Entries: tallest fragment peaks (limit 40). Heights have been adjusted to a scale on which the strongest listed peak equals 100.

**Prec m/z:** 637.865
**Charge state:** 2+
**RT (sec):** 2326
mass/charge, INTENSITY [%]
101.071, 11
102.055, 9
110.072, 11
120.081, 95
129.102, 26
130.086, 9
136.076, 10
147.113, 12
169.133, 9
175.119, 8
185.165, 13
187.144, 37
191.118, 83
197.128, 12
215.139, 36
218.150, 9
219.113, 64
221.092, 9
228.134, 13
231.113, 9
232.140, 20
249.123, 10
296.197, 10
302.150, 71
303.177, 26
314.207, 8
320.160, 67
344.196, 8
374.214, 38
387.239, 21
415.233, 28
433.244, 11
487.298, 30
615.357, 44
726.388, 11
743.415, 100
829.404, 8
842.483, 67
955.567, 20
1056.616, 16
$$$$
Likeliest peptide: AFTLVQQLAARG, confident
Molecular formula: C57H95N17O16
Bond coverage: 9 of 11
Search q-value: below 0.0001
Protein's organism: Aliivibrio salmonicida
Measured neutral mass: 1273.715 Da
Order taken from the database: A1-F2, R11-G12
Peaks accounted for:
101.071,imm. Q
120.081,imm. F
187.144,internal TL-28
191.118,a2
197.128,internal TL-18
215.139,internal TL
219.113,b2
228.134,internal VQ
231.113,internal FT-18
232.140,y2
249.123,internal FT
296.197,internal TLV-18
302.150,b3-18
303.177,y3
314.207,internal TLV
320.160,b3
374.214,y4
415.233,b4-18
433.244,b4
487.298,y5
615.357,y6
726.388,y7-17
743.415,y7
842.483,y8
955.567,y9
1056.616,y10

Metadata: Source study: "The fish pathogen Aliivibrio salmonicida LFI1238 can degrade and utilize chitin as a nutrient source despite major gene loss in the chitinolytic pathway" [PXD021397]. Derived from Aliivibrio salmonicida LFI1238. Sample conditions: strain: LFI1238; medium: minimal medium with 1% beta-chitin as sole carbon source; time: mid-exponential phase. Digest: trypsin. The instrument was Q Exactive, and the fragmentation method was HCD.